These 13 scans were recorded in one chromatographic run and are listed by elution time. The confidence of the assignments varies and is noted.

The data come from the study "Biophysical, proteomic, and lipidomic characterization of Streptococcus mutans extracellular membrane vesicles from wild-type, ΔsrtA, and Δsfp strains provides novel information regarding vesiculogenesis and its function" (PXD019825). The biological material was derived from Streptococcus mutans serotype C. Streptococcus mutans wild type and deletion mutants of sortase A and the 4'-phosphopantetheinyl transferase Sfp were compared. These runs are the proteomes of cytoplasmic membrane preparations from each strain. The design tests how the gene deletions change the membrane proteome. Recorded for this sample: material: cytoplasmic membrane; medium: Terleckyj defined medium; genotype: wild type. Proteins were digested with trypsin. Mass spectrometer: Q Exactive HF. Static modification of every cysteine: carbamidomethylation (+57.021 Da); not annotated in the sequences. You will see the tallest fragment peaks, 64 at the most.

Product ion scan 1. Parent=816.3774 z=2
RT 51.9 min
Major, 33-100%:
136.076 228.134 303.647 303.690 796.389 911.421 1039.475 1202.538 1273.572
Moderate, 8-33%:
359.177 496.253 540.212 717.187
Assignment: LNMAYQN[+0.9840]SNVTYGR
Estimated confidence: confident, 98%
Cleavages seen: 7 of 13
Neutral mass: 1630.740 Da
Peaks accounted for: [(496.25, "y(4)"), (796.39, "y(7)"), (911.42, "y(8)"), (1039.48, "y(9)"), (1202.54, "y(10)"), (1273.57, "y(11)"), (228.13, "b(2)"), (359.18, "b(3)"), (136.08, "imm(Y)")]

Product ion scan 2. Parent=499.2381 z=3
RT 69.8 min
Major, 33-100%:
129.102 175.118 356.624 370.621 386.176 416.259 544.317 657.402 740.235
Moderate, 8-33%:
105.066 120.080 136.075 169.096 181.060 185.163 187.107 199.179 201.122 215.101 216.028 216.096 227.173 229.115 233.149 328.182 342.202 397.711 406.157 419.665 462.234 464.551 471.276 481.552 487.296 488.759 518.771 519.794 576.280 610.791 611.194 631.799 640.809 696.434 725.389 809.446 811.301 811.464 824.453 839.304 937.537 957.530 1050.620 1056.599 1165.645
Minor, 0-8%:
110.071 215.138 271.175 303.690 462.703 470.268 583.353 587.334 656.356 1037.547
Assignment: SQEDIEVLGAGALR plus a calcium ion in place of two protons (+37.947 Da), site not determined
Estimated confidence: fairly confident, 90%
Neutral mass: 1494.692 Da
Peaks accounted for: [(175.12, "y(1)"), (416.26, "y(4)"), (487.30, "y(5)"), (544.32, "y(6)"), (657.40, "y(7)"), (462.23, "y(9) 2+"), (518.77, "y(10) 2+"), (640.81, "y(12) 2+"), (216.10, "b(2)"), (740.24, "b(6)"), (839.30, "b(7)"), (271.18, "y(2)-NH3"), (470.27, "y(5)-NH3"), (631.80, "y(12)-H2O 2+")]

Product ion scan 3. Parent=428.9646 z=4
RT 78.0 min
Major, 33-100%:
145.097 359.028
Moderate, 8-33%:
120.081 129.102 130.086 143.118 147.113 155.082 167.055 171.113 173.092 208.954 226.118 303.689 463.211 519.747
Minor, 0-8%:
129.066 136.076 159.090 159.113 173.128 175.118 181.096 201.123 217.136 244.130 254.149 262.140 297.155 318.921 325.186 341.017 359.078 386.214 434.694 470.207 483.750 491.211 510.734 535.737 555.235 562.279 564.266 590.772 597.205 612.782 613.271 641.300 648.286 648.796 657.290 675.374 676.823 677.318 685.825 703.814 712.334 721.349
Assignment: VATAATASVLDIVNSDK plus a calcium ion in place of two protons (+37.947 Da), site not determined
Estimated confidence: fairly confident, 90%
Neutral mass: 1711.829 Da
Peaks accounted for: [(147.11, "y(1)"), (262.14, "y(2)"), (463.21, "y(4)"), (562.28, "y(5)"), (675.37, "y(6)"), (564.27, "y(10) 2+"), (685.83, "y(13) 2+"), (721.35, "y(14) 2+"), (171.11, "b(2)"), (129.10, "y(1)-H2O"), (130.09, "y(1)-NH3"), (244.13, "y(2)-H2O"), (590.77, "y(11)-H2O 2+"), (641.30, "y(12)-H2O 2+"), (676.82, "y(13)-H2O 2+"), (677.32, "y(13)-NH3 2+"), (712.33, "y(14)-H2O 2+"), (254.15, "b(3)-H2O"), (325.19, "b(4)-H2O"), (143.12, "a(2)")]

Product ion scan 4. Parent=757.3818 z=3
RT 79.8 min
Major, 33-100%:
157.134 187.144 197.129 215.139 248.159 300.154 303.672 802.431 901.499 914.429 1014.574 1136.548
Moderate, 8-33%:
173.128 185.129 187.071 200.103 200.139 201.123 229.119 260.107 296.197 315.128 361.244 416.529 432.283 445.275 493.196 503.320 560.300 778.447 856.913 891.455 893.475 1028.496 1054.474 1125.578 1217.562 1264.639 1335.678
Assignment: ITVEDTFQ[+0.9840]AKDQDFQAALTK
Estimated confidence: tentative, 55%
Could also be: ITVEDTFQAKDQDFQAALTK isolated at M+1 [tentative, 40%]
The extra dalton could be deamidation or an isotope peak.
Neutral mass: 2269.124 Da
Peaks accounted for (top candidate): [(248.16, "y(2)"), (361.24, "y(3)"), (432.28, "y(4)"), (503.32, "y(5)"), (778.45, "y(7)"), (893.48, "y(8)"), (1136.55, "y(10)"), (1264.64, "y(11)"), (1335.68, "y(12)"), (856.91, "y(15) 2+"), (914.43, "y(16) 2+"), (1028.50, "y(18) 2+"), (215.14, "b(2)"), (197.13, "b(2)-H2O"), (296.20, "b(3)-H2O"), (187.14, "a(2)"), (157.13, "internal AL-CO"), (173.13, "internal TV-CO"), (185.13, "internal AL"), (200.10, "internal QA"), (200.14, "internal AK"), (201.12, "internal TV"), (229.12, "internal VE"), (493.20, "internal EDTF")]

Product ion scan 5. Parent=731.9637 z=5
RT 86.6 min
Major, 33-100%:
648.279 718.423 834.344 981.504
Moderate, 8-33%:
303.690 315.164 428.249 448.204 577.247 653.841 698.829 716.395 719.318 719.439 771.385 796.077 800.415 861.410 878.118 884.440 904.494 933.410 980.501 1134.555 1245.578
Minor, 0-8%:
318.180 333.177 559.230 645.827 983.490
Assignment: AEKVDEVFLQVKPSLVYHCAAYTAVDAAEDEGK isolated at M+3
Estimated confidence: fairly confident, 85%
Cleavages seen: 9 of 32
Neutral mass: 3654.782 Da (M+3 peak)
Peaks accounted for: [(333.18, "y(3)"), (448.20, "y(4)"), (577.25, "y(5)"), (648.28, "y(6)"), (719.32, "y(7)"), (834.34, "y(8)"), (933.41, "y(9)"), (428.25, "b(4)"), (771.39, "b(7)"), (315.16, "y(3)-H2O"), (559.23, "y(5)-H2O")]

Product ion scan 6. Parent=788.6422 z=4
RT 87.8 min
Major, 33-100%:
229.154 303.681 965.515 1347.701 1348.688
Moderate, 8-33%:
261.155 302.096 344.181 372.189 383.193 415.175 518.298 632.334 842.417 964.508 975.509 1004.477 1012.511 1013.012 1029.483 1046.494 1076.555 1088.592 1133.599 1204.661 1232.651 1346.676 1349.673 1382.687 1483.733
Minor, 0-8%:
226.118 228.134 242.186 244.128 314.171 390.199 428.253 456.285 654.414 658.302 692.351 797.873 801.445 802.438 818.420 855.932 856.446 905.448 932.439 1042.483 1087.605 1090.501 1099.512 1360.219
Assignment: ALKN[+0.9840]GEIDINSFQHYNFLNNWNKENK
Estimated confidence: leaning, 75%
Could also be: ALKNGEIDINSFQHYNFLNNWNKENK isolated at M+1 [doubtful, 10%]
The extra dalton could be deamidation or an isotope peak.
Neutral mass: 3150.540 Da
Peaks accounted for (top candidate): [(261.16, "y(2)"), (390.20, "y(3)"), (518.30, "y(4)"), (632.33, "y(5)"), (818.42, "y(6)"), (1046.49, "y(8)"), (428.25, "b(4)"), (842.42, "b(8)"), (244.13, "y(2)-NH3"), (372.19, "y(3)-H2O"), (1029.48, "y(8)-NH3"), (1090.50, "y(17)-NH3 2+")]

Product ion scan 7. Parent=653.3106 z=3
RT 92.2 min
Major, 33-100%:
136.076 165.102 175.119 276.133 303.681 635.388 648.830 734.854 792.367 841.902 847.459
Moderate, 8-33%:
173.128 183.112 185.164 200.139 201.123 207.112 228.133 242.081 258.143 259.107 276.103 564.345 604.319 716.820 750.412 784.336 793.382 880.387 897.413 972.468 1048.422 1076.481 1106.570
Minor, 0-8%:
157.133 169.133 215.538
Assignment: FQVDGDLAENPDAYIIR + a sodium ion in place of a proton (+21.982 Da) (site open)
Estimated confidence: fairly confident, 90%
Neutral mass: 1956.910 Da
Peaks accounted for: [(175.12, "y(1)"), (564.35, "y(4)"), (635.39, "y(5)"), (750.41, "y(6)"), (847.46, "y(7)"), (648.83, "y(11) 2+"), (734.85, "y(13) 2+"), (792.37, "y(14) 2+"), (841.90, "y(15) 2+"), (276.13, "b(2)"), (897.41, "y(16)-NH3 2+"), (259.11, "b(2)-NH3"), (200.14, "internal QV-CO"), (228.13, "internal QV"), (136.08, "imm(Y)")]

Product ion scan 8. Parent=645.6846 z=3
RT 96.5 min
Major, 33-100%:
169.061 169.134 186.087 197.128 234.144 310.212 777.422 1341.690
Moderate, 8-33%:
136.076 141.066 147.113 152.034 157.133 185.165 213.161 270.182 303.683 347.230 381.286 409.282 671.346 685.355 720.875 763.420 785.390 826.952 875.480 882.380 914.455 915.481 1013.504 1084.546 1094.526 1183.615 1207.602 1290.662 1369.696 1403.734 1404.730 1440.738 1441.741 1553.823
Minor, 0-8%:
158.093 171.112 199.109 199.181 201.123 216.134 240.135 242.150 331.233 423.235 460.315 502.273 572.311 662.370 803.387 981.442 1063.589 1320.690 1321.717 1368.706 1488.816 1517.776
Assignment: GQPVLVGTVAVETSDLISK and a sodium ion in place of a proton (+21.982 Da), position not fixed by the fragments
Estimated confidence: fairly confident, 90%
Neutral mass: 1934.032 Da
Peaks accounted for: [(147.11, "y(1)"), (234.14, "y(2)"), (347.23, "y(3)"), (460.32, "y(4)"), (662.37, "y(6)"), (763.42, "y(7)"), (914.46, "y(8)"), (1013.50, "y(9)"), (1084.55, "y(10)"), (1183.62, "y(11)"), (1341.69, "y(13)"), (671.35, "y(13) 2+"), (1440.74, "y(14)"), (720.88, "y(14) 2+"), (1553.82, "y(15)"), (777.42, "y(15) 2+"), (826.95, "y(16) 2+"), (875.48, "y(17) 2+"), (186.09, "b(2)"), (216.13, "y(2)-H2O"), (169.06, "b(2)-NH3"), (158.09, "a(2)"), (169.13, "internal PV-CO"), (171.11, "internal VA"), (185.17, "internal VL-CO"), (197.13, "internal PV"), (201.12, "internal TV"), (213.16, "internal VL"), (270.18, "internal LVG"), (310.21, "internal PVL"), (409.28, "internal PVLV"), (1441.74, "y(14) 13C")]

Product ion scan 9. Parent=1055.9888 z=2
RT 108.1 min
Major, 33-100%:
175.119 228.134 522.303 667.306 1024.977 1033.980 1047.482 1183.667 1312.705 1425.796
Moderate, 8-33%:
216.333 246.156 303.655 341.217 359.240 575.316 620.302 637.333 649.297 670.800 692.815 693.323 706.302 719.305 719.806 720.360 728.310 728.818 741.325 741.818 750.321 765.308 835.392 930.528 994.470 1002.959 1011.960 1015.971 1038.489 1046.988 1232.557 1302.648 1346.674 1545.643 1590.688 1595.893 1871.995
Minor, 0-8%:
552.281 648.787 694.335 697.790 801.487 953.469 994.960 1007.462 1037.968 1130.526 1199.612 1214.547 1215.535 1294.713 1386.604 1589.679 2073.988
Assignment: VQLVGDDFFVTNTDYLAR, carrying a calcium ion in place of two protons (+37.947 Da) at an undetermined site
Estimated confidence: fairly confident, 90%
Neutral mass: 2109.963 Da
Peaks accounted for: [(175.12, "y(1)"), (246.16, "y(2)"), (359.24, "y(3)"), (522.30, "y(4)"), (637.33, "y(5)"), (953.47, "y(8)"), (1199.61, "y(10)"), (1346.67, "y(11)"), (228.13, "b(2)"), (341.22, "b(3)"), (765.31, "b(7)"), (1589.68, "b(14)"), (620.30, "y(5)-NH3"), (720.36, "y(6)-H2O"), (835.39, "y(7)-NH3"), (1046.99, "precursor-H2O 2+"), (1047.48, "precursor-NH3 2+"), (1590.69, "b(14) 13C")]

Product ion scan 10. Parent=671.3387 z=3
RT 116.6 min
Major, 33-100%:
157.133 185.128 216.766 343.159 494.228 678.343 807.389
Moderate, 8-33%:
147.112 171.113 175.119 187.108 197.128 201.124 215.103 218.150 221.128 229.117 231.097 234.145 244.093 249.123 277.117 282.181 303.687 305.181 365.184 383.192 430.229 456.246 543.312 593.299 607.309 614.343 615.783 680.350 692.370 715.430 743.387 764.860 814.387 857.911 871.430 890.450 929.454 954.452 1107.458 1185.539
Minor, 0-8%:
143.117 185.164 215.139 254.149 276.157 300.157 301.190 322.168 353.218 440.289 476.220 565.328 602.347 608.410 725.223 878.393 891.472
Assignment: VN[+0.9840]QIGTLTETFEAIEM[+15.9949]AK
Estimated confidence: fairly confident, 95%
Cleavages seen: 11 of 17
Neutral mass: 2010.994 Da
Peaks accounted for: [(147.11, "y(1)"), (218.15, "y(2)"), (365.18, "y(3)"), (494.23, "y(4)"), (607.31, "y(5)"), (678.34, "y(6)"), (807.39, "y(7)"), (954.45, "y(8)"), (215.10, "b(2)"), (343.16, "b(3)"), (456.25, "b(4)"), (201.12, "y(2)-NH3"), (430.23, "y(4)-CH4SO"), (476.22, "y(4)-H2O"), (543.31, "y(5)-CH4SO"), (743.39, "y(7)-CH4SO"), (890.45, "y(16)-H2O 2+"), (187.11, "a(2)")]

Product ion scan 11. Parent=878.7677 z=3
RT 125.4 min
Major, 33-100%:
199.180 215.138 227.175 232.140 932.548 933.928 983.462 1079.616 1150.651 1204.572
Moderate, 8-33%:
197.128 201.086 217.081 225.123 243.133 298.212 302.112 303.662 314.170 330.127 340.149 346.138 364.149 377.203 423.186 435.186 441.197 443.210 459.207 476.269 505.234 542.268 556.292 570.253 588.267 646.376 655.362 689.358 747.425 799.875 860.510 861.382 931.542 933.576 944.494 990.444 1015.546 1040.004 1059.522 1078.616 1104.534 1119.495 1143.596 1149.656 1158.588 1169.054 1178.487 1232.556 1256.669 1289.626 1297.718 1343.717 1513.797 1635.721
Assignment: ILAEELVPGDVMLIEEGDAISADGR with a sodium ion in place of a proton (+21.982 Da); the site is not settled
Estimated confidence: fairly confident, 90%
Neutral mass: 2633.281 Da
Peaks accounted for: [(232.14, "y(2)"), (505.23, "y(5)"), (689.36, "y(7)"), (990.44, "y(10)"), (1119.50, "y(11)"), (1232.56, "y(12)"), (933.93, "y(18) 2+"), (983.46, "y(19) 2+"), (1040.00, "y(20) 2+"), (1104.53, "y(21) 2+"), (1169.05, "y(22) 2+"), (1204.57, "y(23) 2+"), (227.18, "b(2)"), (298.21, "b(3)"), (556.29, "b(5)"), (1059.52, "b(10)"), (1158.59, "b(11)"), (1289.63, "b(12)"), (199.18, "a(2)"), (314.17, "internal LAE"), (330.13, "internal AEE"), (443.21, "internal LAEE")]

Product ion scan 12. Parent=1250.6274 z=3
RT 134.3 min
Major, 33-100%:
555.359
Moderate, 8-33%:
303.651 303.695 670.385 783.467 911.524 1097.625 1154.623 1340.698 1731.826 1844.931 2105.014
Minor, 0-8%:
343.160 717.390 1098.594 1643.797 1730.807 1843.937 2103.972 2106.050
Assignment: INDETQGNIFASIKNPYLSSSEWGWQIDPLGLR isolated at M+1
Estimated confidence: leaning, 80%
Neutral mass: 3748.860 Da (M+1 peak)
Peaks accounted for: [(555.36, "y(5)"), (670.39, "y(6)"), (783.47, "y(7)"), (911.52, "y(8)"), (1154.62, "y(10)"), (1340.70, "y(11)"), (1643.80, "y(14)"), (1843.94, "y(16)"), (343.16, "b(3)"), (2106.05, "b(19)"), (1844.93, "y(16) 13C")]

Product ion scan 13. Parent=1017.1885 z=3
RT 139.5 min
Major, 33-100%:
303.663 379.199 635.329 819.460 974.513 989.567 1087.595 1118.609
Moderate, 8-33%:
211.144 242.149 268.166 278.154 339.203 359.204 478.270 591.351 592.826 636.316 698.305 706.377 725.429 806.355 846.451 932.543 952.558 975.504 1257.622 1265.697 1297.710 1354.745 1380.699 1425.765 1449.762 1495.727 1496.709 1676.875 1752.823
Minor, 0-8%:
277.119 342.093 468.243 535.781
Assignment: LQAN[+0.9840]AHPIQLPIGAEDDFEGIIDLVTMK
Estimated confidence: leaning, 65%
Could also be: LQANAHPIQ[+0.9840]LPIGAEDDFEGIIDLVTMK [doubtful, 20%]
Too few site-determining ions to place the modification firmly.
Neutral mass: 3048.544 Da
Peaks accounted for (top candidate): [(278.15, "y(2)"), (379.20, "y(3)"), (478.27, "y(4)"), (591.35, "y(5)"), (706.38, "y(6)"), (819.46, "y(7)"), (932.54, "y(8)"), (989.57, "y(9)"), (1118.61, "y(10)"), (1265.70, "y(11)"), (1380.70, "y(12)"), (1495.73, "y(13)"), (1752.82, "y(16)"), (242.15, "b(2)"), (636.32, "b(6)"), (846.45, "b(8)"), (974.51, "b(9)"), (1087.60, "b(10)"), (592.83, "b(11) 2+"), (1297.71, "b(12)"), (1354.75, "b(13)"), (1425.77, "b(14)"), (535.78, "b(10)-NH3 2+"), (211.14, "internal PI"), (268.17, "internal PIG"), (277.12, "internal FE"), (339.20, "internal PIQ"), (468.24, "internal PIGAE")]